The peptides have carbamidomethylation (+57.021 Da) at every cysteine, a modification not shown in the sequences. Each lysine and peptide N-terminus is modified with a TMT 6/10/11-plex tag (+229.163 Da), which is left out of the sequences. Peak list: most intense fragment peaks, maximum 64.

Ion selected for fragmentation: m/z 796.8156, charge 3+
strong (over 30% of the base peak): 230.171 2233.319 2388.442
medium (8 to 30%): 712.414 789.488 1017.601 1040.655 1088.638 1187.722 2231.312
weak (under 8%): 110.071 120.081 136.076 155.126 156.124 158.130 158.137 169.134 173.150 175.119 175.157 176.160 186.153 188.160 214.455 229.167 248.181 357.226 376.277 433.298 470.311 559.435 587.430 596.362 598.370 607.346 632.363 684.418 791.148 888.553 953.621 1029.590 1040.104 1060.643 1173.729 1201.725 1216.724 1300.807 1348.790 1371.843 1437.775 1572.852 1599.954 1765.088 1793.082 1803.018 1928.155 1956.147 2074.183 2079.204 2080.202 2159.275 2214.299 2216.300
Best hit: KSDVEAIFSKYGK
Conf.: 0.99
Precursor error: +0.6 ppm; Matched intensity: 62%; Bond coverage: 11 of 12; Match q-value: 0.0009; Precursor neutral mass: 2387.425 Da; Residues the ladder does not order: S2-D3
Annotated peaks:
m/z 376.28: y1
m/z 433.30: y2
m/z 596.36: y3
m/z 953.62: y4
m/z 1040.66: y5
m/z 1187.72: y6
m/z 1300.81: y7
m/z 1371.84: y8
m/z 1599.95: y10
m/z 587.43: b1
m/z 789.49: b3
m/z 888.55: b4
m/z 1017.60: b5
m/z 1088.64: b6
m/z 1201.73: b7
m/z 1348.79: b8
m/z 1793.08: b10
m/z 1956.15: b11
m/z 559.44: a1
m/z 1060.64: a6
m/z 1173.73: a7
m/z 1765.09: a10
m/z 1928.16: a11
m/z 791.15: p-NH3 3+
m/z 2388.44: p
m/z 120.08: immonium F
m/z 136.08: immonium Y
m/z 230.17: intact tag

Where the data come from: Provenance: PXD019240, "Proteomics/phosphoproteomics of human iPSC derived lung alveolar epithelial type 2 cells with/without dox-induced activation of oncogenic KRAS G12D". The analysed material came from Homo sapiens. The sample: strain: iPSC line with NKX2-1 GFP and SFTPC tdTomato reporters; material: iPSC-derived alveolar epithelial type 2 cells; genotype: doxycycline-inducible KRAS G12D in AAVS1; extract: whole proteome; tmt mix: doxycycline vs vehicle. The proteins had been digested by trypsin. The instrument in this experiment was Q Exactive HF-X. Fragment m/z values are singly charged equivalents where a charge could be assigned, and as recorded otherwise.